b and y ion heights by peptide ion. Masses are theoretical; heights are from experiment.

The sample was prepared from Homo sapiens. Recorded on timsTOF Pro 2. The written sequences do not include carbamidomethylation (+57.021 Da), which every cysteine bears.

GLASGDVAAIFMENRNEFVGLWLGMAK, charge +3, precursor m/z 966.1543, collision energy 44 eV
329.182/11 (b4)
349.190/52 (y3)
406.212/23 (y4)
501.230/49 (b6)
519.296/72 (y5)
600.299/12 (b7)
671.336/42 (b8)
705.375/40 (y6)
742.373/100 (b9)
875.481/42 (y8)
947.969/63 (y16^2)
974.549/29 (y9)
1002.525/26 (b11)
1021.503/93 (y17^2)
1078.045/45 (y18^2)
1113.564/30 (y19^2)
1121.618/43 (y10)
1149.082/40 (y20^2)
1198.616/58 (y21^2)
1256.130/59 (y22^2)
1284.641/23 (y23^2)
1363.675/29 (y25^2)
1364.703/27 (y12)

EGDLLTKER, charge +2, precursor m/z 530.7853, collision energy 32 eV
302.098/50 (b3)
415.182/32 (b4)
432.257/52 (y3)
533.304/100 (y4)
646.388/79 (y5)
759.472/20 (y6)
874.499/87 (y7)
931.521/11 (y8)

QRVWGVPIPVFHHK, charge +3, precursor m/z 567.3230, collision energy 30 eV
284.172/59 (y2)
382.714/63 (y6^2)
412.232/25 (b7^2)
421.231/42 (y3)
568.299/30 (y4)
570.315/12 (b4)
627.336/100 (b5)
667.367/26 (y5)
726.405/31 (b6)
764.420/77 (y6)
936.541/35 (b8)
974.557/28 (y8)
1132.663/28 (b10)

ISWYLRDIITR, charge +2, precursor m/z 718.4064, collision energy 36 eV
502.335/74 (y4)
617.362/100 (y5)
773.463/54 (y6)
819.451/9 (b6)
886.547/9 (y7)
934.478/24 (b7)
1047.562/35 (b8)
1160.646/9 (b9)
1261.694/9 (b10)

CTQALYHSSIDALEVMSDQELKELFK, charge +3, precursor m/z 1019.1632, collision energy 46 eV
294.181/10 (y2)
407.265/28 (y3)
461.181/36 (b4)
517.798/48 (y8^2)
536.308/11 (y4)
574.265/25 (b5)
618.827/35 (y10^2)
638.785/50 (b11^2)
664.403/10 (y5)
674.304/100 (b12^2)
684.347/74 (y11^2)
730.846/47 (b13^2)
737.329/21 (b6)
795.367/47 (b14^2)
798.403/11 (y13^2)
874.388/35 (b7)
906.529/41 (y7)
961.420/11 (b8)
1004.519/11 (y17^2)
1091.551/37 (y19^2)
1149.615/10 (y9)
1160.080/28 (y20^2)
1236.647/43 (y10)
1241.612/66 (y21^2)
1276.563/25 (b11)
1298.154/10 (y22^2)
1325.112/42 (b23^2)
1333.673/36 (y23^2)
1367.688/11 (y11)
1381.654/37 (b24^2)
1455.188/31 (b25^2)
1589.726/27 (b14)
1688.795/23 (b15)

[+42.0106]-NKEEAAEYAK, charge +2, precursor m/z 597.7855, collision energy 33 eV
381.213/73 (y3)
510.256/31 (y4)
581.293/100 (y5)
652.330/71 (y6)
781.373/61 (y7)
910.415/27 (y8)

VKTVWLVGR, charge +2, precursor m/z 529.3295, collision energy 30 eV
228.171/49 (b2)
232.140/24 (y2)
329.218/19 (b3)
331.209/21 (y3)
444.293/100 (y4)
630.372/78 (y5)
727.450/22 (b6)
729.441/50 (y6)
830.488/81 (y7)
958.583/24 (y8)

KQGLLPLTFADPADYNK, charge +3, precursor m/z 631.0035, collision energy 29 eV
319.205/83 (b6^2)
354.172/61 (y6^2)
375.747/47 (b7^2)
424.219/58 (y3)
426.271/51 (b8^2)
427.266/54 (b4)
499.805/45 (b9^2)
520.738/21 (y9^2)
539.246/25 (y4)
540.350/57 (b5)
571.262/67 (y10^2)
610.283/57 (y5)
627.804/54 (y11^2)
637.403/25 (b6)
707.336/100 (y6)
750.487/45 (b7)
822.363/33 (y7)
851.535/69 (b8)
893.400/43 (y8)
998.603/9 (b9)
1040.468/9 (y9)
1141.516/35 (y10)
1184.667/67 (b11)
1254.600/46 (y11)
1352.757/9 (b13)

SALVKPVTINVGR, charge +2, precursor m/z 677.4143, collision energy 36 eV
272.160/52 (b3)
371.229/32 (b4)
445.252/21 (y4)
558.336/25 (y5)
596.377/5 (b6)
659.383/12 (y6)
758.452/7 (y7)
855.505/100 (y8)
983.600/26 (y9)
1082.668/28 (y10)

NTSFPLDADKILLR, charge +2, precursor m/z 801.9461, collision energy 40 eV
216.098/26 (b2)
288.203/12 (y2)
303.130/87 (b3)
401.287/60 (y3)
450.198/25 (b4)
514.371/26 (y4)
547.251/32 (b5)
642.466/39 (y5)
757.493/33 (y6)
828.530/75 (y7)
943.557/50 (y8)
1056.641/26 (y9)
1089.521/51 (b10)
1153.694/100 (y10)
1300.762/30 (y11)
1387.794/13 (y12)

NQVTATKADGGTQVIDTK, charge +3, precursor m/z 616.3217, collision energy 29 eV
243.109/59 (b2)
342.177/100 (b3)
363.187/38 (y3)
476.271/35 (y4)
575.340/32 (y5)
616.828/21 (y12^2)
667.352/33 (y13^2)
702.870/41 (y14^2)
753.394/45 (y15^2)
802.928/97 (y16^2)
804.446/55 (y7)
861.468/20 (y8)
918.489/45 (y9)
929.469/17 (b9)
1033.516/32 (y10)
1043.512/35 (b11)
1104.553/52 (y11)
1232.648/65 (y12)

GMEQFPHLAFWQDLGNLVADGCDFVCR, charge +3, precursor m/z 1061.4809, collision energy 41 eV
335.150/58 (y2)
434.218/76 (y3)
550.218/37 (y9^2)
593.239/100 (b5)
696.313/61 (y5)
850.898/14 (b14^2)
879.409/14 (b15^2)
913.365/38 (y7)
992.972/65 (b17^2)
1028.392/30 (y8)
1042.507/14 (b18^2)
1078.025/58 (b19^2)
1086.485/17 (y18^2)
1099.430/65 (y9)
1158.540/52 (b10)
1178.546/31 (y20^2)
1198.498/73 (y10)
1295.602/34 (y22^2)
1311.582/15 (y11)

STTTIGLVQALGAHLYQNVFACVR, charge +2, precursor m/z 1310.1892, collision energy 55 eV
434.218/25 (y3)
505.255/23 (y4)
652.324/100 (y5)
773.440/27 (b8)
993.493/57 (y8)
1142.642/50 (b12)
1156.557/23 (y9)

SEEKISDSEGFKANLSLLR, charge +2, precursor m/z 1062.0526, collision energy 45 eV
401.287/36 (y3)
587.304/57 (b5)
674.336/43 (b6)
715.446/88 (y6)
786.483/25 (y7)
789.362/18 (b7)
914.578/23 (y8)
1062.459/100 (b10)
1118.668/18 (y10)
1536.802/50 (y14)